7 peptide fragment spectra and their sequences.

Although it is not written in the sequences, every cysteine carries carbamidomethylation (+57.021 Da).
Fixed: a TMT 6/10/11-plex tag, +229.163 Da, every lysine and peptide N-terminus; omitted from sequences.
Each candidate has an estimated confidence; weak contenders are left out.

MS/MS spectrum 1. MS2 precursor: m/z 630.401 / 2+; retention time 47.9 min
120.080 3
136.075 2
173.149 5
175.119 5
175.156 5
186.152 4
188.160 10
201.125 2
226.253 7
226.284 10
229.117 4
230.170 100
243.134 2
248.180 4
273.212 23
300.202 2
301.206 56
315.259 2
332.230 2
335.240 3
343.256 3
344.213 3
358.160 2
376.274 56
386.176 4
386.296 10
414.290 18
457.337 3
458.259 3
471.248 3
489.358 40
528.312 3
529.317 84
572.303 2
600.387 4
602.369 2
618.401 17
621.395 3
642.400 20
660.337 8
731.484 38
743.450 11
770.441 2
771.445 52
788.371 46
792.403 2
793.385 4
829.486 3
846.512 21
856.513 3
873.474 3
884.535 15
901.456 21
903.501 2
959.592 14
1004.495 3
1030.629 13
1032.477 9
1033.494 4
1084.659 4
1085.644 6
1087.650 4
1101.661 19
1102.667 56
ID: AIDLEIK
Posterior probability: 0.99
Cleavages seen: 6 of 6
Peak labels: 229.117 = int. ID; 230.170 = tag ion; 243.134 = int. LE; 273.212 = a1; 301.206 = b1; 358.160 = int. DLE; 376.274 = y1; 386.296 = a2; 414.290 = b2; 489.358 = y2; 529.317 = b3; 600.387 = y3-H2O; 618.401 = y3; 621.395 = precursor-H2O^2; 642.400 = b4; 731.484 = y4; 743.450 = a5; 771.445 = b5; 829.486 = y5-NH3; 846.512 = y5; 959.592 = y6

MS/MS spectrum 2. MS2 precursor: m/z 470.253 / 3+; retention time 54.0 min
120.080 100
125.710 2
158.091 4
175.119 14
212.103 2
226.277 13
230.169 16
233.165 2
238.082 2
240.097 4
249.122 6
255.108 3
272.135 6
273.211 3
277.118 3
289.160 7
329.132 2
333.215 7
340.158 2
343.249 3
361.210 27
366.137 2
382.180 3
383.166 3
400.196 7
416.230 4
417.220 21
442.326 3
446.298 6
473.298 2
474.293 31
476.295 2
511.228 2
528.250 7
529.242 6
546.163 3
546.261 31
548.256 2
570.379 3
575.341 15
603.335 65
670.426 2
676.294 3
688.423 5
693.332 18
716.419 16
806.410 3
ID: MLELFEQNR
Posterior probability: 0.99
Cleavages seen: 8 of 8
Peak labels: 120.080 = imm(F); 158.091 = y1-NH3; 175.119 = y1; 230.169 = tag ion; 249.122 = int. FE-CO; 272.135 = y2-NH3; 277.118 = int. FE; 289.160 = y2; 333.215 = a1; 361.210 = b1; 400.196 = y3-NH3; 417.220 = y3; 446.298 = a2; 474.293 = b2; 528.250 = y4-H2O; 546.261 = y4; 575.341 = a3; 603.335 = b3; 688.423 = a4; 693.332 = y5; 716.419 = b4; 806.410 = y6

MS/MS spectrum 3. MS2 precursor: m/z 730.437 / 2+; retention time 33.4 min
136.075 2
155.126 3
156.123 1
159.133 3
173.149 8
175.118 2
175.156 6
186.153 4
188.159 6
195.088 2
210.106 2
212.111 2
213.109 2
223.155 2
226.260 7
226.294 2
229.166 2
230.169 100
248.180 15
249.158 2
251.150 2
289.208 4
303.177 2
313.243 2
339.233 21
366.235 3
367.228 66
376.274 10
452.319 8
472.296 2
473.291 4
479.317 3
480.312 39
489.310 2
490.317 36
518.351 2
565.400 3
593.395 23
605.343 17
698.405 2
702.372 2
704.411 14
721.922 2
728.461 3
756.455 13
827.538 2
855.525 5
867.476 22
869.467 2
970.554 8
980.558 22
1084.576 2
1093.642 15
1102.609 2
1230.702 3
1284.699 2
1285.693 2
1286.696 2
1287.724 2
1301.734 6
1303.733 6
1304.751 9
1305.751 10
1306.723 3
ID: HIIYVDNK
Posterior probability: 0.99
Cleavages seen: 7 of 7
Peak labels: 136.075 = imm(Y); 230.169 = tag ion; 339.233 = a1; 367.228 = b1; 376.274 = y1; 452.319 = a2; 473.291 = y2-NH3; 480.312 = b2; 490.317 = y2; 565.400 = a3; 593.395 = b3; 605.343 = y3; 704.411 = y4; 721.922 = precursor-NH3^2; 728.461 = a4; 756.455 = b4; 855.525 = b5; 867.476 = y5; 970.554 = b6; 980.558 = y6; 1093.642 = y7

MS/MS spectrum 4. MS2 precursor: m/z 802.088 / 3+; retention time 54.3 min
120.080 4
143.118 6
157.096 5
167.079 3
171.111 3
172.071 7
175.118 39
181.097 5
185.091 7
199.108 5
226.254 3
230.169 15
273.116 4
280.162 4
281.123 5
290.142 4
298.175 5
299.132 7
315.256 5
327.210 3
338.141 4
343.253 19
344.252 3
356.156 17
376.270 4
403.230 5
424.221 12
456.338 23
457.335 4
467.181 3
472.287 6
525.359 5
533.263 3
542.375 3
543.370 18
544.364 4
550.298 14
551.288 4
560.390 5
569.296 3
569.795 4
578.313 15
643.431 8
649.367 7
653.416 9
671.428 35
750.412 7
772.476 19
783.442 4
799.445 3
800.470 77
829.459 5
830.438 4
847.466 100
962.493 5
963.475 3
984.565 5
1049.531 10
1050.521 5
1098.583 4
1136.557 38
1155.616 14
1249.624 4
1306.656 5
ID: LLSQEPSNGISSDPTVFLDR
Posterior probability: 0.99
Cleavages seen: 18 of 19
Peak labels: 120.080 = imm(F); 143.118 = int. GI-CO; 157.096 = int. PS-CO; 167.079 = int. PS-H2O; 171.111 = int. GI; 172.071 = int. NG; 175.118 = y1; 181.097 = int. PT-H2O; 185.091 = int. PS; 199.108 = int. PT; 230.169 = tag ion; 273.116 = y2-NH3; 281.123 = int. PSN-H2O; 290.142 = y2; 298.175 = int. PTV; 299.132 = int. PSN; 315.256 = a1; 343.253 = b1; 356.156 = int. PSNG; 403.230 = y3; 456.338 = b2; 525.359 = b3-H2O; 543.370 = b3; 550.298 = y4; 643.431 = a4; 649.367 = y5; 653.416 = b4-H2O; 671.428 = b4; 750.412 = y6; 772.476 = a5; 783.442 = b5-NH3; 800.470 = b5; 829.459 = y7-H2O; 830.438 = y7-NH3; 847.466 = y7; 962.493 = y8; 984.565 = b7; 1049.531 = y9; 1136.557 = y10; 1155.616 = b9; 1306.656 = y12

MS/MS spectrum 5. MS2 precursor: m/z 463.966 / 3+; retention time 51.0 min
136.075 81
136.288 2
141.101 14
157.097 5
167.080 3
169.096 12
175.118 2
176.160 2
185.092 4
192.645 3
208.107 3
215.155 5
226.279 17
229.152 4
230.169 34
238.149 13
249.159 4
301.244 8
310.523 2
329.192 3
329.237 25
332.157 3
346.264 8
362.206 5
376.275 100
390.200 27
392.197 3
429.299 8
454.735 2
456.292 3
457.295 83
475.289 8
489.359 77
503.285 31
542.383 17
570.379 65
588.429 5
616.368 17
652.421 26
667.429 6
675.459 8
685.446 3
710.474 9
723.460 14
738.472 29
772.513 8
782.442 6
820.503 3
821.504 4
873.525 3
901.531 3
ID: VQLPAYLK
Posterior probability: 0.99
Cleavages seen: 7 of 7
Peak labels: 136.075 = imm(Y); 141.101 = int. PA-CO; 169.096 = int. PA; 230.169 = tag ion; 301.244 = a1; 329.237 = b1; 332.157 = int. PAY; 376.275 = y1; 429.299 = a2; 457.295 = b2; 489.359 = y2; 542.383 = a3; 570.379 = b3; 652.421 = y3; 667.429 = b4; 710.474 = a5; 723.460 = y4; 738.472 = b5; 820.503 = y5; 901.531 = b6

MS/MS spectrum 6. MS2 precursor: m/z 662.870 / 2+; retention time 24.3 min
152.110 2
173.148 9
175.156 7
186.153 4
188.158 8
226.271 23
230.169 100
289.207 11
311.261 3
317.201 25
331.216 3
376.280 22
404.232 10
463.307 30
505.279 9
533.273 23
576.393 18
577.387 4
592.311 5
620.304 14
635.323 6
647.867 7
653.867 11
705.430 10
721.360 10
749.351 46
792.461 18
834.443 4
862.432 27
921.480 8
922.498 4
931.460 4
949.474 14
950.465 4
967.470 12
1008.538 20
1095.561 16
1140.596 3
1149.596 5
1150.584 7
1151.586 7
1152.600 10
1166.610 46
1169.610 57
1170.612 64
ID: SSESELSK
Posterior probability: 0.99
Cleavages seen: 7 of 7
Peak labels: 230.169 = tag ion; 289.207 = a1; 317.201 = b1; 376.280 = y1; 404.232 = b2; 463.307 = y2; 505.279 = a3; 533.273 = b3; 576.393 = y3; 592.311 = a4; 620.304 = b4; 653.867 = precursor-H2O^2; 705.430 = y4; 749.351 = b5; 792.461 = y5; 834.443 = a6; 862.432 = b6; 931.460 = b7-H2O; 949.474 = b7; 1008.538 = y7

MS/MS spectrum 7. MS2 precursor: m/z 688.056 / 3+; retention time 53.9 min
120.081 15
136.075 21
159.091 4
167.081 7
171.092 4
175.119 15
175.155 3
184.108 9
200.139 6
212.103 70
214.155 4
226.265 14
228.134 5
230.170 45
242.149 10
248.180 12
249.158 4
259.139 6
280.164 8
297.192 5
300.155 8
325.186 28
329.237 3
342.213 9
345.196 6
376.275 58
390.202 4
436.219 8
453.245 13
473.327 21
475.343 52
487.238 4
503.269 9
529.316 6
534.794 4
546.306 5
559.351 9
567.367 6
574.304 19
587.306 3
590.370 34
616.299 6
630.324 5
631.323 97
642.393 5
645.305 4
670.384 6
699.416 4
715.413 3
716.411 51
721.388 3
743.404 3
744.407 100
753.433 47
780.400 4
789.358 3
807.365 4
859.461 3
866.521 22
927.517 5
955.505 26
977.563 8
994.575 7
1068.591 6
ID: DGTAGIPNLQLYDVK
Posterior probability: 0.99
Cleavages seen: 12 of 14
Peak labels: 136.075 = imm(Y); 184.108 = int. PN-CO; 200.139 = int. NL-CO; 212.103 = int. PN; 214.155 = int. LQ-CO; 228.134 = int. NL; 230.170 = tag ion; 242.149 = int. LQ; 325.186 = int. IPN; 345.196 = b1; 376.275 = y1; 453.245 = int. PNLQ; 475.343 = y2; 503.269 = b3; 546.306 = a4; 574.304 = b4; 590.370 = y3; 631.323 = b5; 716.411 = a6; 744.407 = b6; 753.433 = y4; 866.521 = y5; 955.505 = b8; 994.575 = y6; 1068.591 = b9

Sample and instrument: Sample source (organism): Homo sapiens. Recorded for this sample: strain: SaOS-2; material: osteosarcoma cells; tmt mix: MST4 overexpression and empty vector control, three replicates each. Enzyme: trypsin. The instrument in this experiment was Orbitrap Fusion; ions were fragmented by HCD.